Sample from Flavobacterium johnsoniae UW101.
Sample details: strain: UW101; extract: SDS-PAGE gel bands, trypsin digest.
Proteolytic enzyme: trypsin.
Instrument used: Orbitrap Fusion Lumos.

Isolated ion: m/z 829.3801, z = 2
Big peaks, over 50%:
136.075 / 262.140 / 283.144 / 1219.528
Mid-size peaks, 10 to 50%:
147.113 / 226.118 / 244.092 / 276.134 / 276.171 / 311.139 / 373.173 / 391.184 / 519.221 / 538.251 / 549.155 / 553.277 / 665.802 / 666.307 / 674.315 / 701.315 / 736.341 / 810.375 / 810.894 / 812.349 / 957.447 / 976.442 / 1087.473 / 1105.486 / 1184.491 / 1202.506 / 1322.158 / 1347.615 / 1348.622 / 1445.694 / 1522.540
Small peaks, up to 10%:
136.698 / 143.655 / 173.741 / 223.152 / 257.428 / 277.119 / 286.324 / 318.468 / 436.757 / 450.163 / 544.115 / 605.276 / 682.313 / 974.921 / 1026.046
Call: YFKNEFQYFEDK
Reliability: 0.99
Next best: -
Modifications: none
Elemental formula: C80H104N16O23
Calculated mass: 1656.7460 Da
Explained intensity: 77%
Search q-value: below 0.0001
Observed mass: 1656.746 Da
Identified fragments: 136.075: Y immonium, 147.113: y1, 244.092: NE internal, 262.140: y2, 276.134: FQ internal, 276.171: FK internal, 277.119: EF internal, 283.144: a2, 311.139: b2, 373.173: y3-H2O, 391.184: y3, 519.221: NEFQ internal, 538.251: y4, 553.277: b4, 665.802: y10-NH3(2+), 666.307: y10-NH3(2+) 13C, 674.315: y10(2+), 682.313: b5, 701.315: y5, 957.447: b7, 976.442: y7, 1087.473: y8-H2O, 1105.486: y8, 1202.506: y9-NH3, 1219.528: y9, 1347.615: y10, 1348.622: y10 13C